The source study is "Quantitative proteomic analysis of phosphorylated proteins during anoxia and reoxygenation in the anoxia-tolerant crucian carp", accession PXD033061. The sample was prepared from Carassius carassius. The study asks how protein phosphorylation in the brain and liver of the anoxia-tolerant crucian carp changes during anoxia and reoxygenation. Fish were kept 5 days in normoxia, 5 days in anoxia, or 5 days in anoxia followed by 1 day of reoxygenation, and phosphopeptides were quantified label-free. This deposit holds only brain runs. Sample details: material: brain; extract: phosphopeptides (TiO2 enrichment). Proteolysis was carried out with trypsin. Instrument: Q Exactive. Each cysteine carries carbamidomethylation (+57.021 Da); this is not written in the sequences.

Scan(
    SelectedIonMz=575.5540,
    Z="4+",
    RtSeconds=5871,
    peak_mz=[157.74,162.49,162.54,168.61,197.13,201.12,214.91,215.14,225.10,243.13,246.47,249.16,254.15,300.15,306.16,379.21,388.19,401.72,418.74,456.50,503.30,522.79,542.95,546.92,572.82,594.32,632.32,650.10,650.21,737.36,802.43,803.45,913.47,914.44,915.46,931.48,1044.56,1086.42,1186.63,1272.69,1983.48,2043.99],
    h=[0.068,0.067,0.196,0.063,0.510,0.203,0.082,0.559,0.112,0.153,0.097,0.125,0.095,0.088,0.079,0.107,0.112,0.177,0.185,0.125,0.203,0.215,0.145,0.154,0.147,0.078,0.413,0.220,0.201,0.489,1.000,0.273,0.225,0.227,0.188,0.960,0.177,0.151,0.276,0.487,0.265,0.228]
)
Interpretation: ELYLSHNGIEVIEGLENNKK
Confidence: 90%
PTMs: none
Monoisotopic mass: 2298.1856 Da
Error: +0.6 ppm
Share of listed intensity explained: 54%
Observed mass: 2298.187 Da
Marked peaks: int(LS) (201.12), a2 (215.14), int(SH) (225.10), b2 (243.13), int(GIE) (300.15), b3-H2O (388.19), y7++ (401.72), y4 (503.30), y9++ (522.79), y16+++ (594.32), y5 (632.32), y7 (802.43), y8-H2O (913.47), b8 (914.44), y8 (931.48), y9 (1044.56), y11 (1272.69)